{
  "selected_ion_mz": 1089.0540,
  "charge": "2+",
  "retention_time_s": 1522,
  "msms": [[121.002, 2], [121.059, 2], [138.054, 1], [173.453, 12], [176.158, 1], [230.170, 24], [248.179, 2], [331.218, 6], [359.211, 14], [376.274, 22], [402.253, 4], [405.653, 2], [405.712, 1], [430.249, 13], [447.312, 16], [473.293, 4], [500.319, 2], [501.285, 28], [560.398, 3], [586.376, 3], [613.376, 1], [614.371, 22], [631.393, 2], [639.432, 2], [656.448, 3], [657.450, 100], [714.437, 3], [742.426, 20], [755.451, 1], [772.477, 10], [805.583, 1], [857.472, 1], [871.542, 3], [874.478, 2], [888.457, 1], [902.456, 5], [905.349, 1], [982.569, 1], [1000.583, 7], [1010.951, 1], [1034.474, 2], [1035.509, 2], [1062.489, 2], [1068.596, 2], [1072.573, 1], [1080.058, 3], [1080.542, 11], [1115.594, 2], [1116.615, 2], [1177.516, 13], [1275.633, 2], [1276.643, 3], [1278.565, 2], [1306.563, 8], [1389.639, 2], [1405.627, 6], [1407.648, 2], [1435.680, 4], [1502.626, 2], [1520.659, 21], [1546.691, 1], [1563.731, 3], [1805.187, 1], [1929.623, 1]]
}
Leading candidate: (tmt)-EAALQC(cam)C(cam)DEVDPLAK(tmt) 99%
Chemical formula: C86[13C]8H155N21[15N]2O31S2 | Calculated monoisotopic mass: 2176.0910 Da | Mass error: +1.1 ppm | Matched intensity: 87% | Bond coverage: 14 of 14 | Neutral mass: 2176.093 Da | Residues whose order the peaks leave open: none
Peaks accounted for:
  657.45 y4
  501.29 b3
  230.17 cleaved tag
  376.27 y1
  614.37 b4
  1520.66 b11
  742.43 b5
  447.31 y2
  359.21 b1
  1177.52 b8
  430.25 b2
  1080.54 parent-NH3++
  772.48 y5
  1306.56 b9
  1000.58 y7
  331.22 a1
  1405.63 b10
  902.46 b6
  473.29 a3
  402.25 a2
  1435.68 y10
  1080.06 parent-H2O++
  586.38 a4
  714.44 a5
  871.54 y6
  1563.73 y11
  560.40 y3
  1276.64 y9 13C
  1275.63 y9
  1278.57 a9
  1062.49 b7
  1502.63 b11-H2O
  1546.69 y11-NH3
  982.57 y7-H2O
  755.45 y5-NH3

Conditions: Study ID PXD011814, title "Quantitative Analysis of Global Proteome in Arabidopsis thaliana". The analysed material came from Arabidopsis thaliana. The sample: material: seedling. Enzymatic digestion was performed using trypsin. How were the spectra acquired? On Q Exactive, using HCD.